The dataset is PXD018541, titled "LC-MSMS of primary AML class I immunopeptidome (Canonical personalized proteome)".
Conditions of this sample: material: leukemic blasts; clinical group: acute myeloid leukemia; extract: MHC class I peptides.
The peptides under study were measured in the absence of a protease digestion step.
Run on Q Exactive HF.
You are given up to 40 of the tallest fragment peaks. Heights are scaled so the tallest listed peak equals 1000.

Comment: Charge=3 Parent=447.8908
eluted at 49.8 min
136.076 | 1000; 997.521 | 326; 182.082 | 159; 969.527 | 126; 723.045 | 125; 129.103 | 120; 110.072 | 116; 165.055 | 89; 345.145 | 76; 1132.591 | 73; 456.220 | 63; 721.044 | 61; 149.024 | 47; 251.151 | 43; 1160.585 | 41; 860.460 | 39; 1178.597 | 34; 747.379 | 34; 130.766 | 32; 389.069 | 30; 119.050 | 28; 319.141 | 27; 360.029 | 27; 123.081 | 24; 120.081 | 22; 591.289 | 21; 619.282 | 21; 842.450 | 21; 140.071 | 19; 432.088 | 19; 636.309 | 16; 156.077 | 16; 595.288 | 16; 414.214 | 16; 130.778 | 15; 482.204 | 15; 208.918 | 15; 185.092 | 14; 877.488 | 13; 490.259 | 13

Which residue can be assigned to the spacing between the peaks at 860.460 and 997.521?
Delta = 137.061; match: histidine (H) (residue mass 137.059).

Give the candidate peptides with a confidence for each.
[Gln->pyro-Glu]-QTSRYKLHYY
Reliability: 99%

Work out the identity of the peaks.
y1	182.082
y2	345.145
y3	482.204
y4	595.288
b4	456.220
b5	619.282
b6	747.379
b7	860.460
b8	997.521
b9	1160.585
b7-H2O	842.450
b8-H2O(2+)	490.259
a2	185.092
a5	591.289
a8	969.527
a9	1132.591
int LH	251.151
int LHY	414.214
Imm-H	110.072
Imm-Y	136.076